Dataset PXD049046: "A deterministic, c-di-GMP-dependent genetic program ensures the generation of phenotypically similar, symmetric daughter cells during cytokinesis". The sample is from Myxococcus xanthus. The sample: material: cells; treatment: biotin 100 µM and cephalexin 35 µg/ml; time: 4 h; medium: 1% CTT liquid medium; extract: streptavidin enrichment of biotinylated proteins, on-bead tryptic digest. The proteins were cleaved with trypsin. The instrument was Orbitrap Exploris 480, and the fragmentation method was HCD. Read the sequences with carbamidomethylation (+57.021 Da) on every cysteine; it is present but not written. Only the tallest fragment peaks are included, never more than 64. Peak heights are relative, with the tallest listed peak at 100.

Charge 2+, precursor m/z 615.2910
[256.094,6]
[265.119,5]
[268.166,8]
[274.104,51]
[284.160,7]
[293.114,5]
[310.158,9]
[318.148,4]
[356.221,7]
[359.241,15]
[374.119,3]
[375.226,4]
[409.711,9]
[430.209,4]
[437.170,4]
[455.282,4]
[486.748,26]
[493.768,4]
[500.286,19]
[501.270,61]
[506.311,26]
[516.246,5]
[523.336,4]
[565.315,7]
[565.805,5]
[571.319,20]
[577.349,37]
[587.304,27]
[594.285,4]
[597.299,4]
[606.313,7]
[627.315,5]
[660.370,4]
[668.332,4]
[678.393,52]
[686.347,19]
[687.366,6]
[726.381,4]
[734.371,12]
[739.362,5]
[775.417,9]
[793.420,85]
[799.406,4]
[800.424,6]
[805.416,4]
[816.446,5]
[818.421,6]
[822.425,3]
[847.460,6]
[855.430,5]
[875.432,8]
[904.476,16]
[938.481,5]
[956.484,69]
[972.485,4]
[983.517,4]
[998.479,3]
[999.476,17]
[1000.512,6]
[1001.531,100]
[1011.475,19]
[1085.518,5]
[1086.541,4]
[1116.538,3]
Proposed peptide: SGEYDTAFIAR (0.99)
Modified residues: none; Mass error: -4.0 ppm; Bonds covered: 7 of 10; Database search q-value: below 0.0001; Neutral mass: 1228.567 Da; Residues the ladder does not order: S1-G2, I9-R11
Ions assigned: 359.241 is y3 | 506.311 is y4 | 577.349 is y5 | 678.393 is y6 | 793.420 is y7 | 956.484 is y8 | 1085.518 is y9 | 274.104 is b3 | 437.170 is b4 | 775.417 is y7-H2O | 938.481 is y8-H2O | 256.094 is b3-H2O | 265.119 is internal EY-CO | 293.114 is internal EY
Probable second peptide in the scan: TKPGLFPDVEK/2 at m/z 615.84, with 375.226 is y3 | 587.304 is y5 | 734.371 is y6 | 847.460 is y7 | 904.476 is y8 | 1001.531 is y9